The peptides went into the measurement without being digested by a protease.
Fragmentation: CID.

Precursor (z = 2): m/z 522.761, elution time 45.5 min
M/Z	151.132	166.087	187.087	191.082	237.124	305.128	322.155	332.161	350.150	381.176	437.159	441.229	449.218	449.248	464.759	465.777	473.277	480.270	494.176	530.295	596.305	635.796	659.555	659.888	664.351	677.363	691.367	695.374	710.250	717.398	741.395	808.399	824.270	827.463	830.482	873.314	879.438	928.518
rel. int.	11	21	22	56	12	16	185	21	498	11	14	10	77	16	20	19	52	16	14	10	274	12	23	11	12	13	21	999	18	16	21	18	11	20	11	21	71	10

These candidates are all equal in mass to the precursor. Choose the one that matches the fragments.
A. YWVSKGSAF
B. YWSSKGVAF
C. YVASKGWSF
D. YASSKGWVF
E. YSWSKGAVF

Which one? A, YWVSKGSAF.

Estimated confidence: very strong, 99%
Fragment annotation: [(166.09, "y1"), (237.12, "y2"), (322.16, "a2"), (350.15, "b2"), (381.18, "y4"), (441.23, "y8++"), (449.22, "b3"), (596.31, "y6"), (664.35, "b5"), (677.36, "y7-H2O"), (695.37, "y7"), (808.40, "b7"), (879.44, "b8")]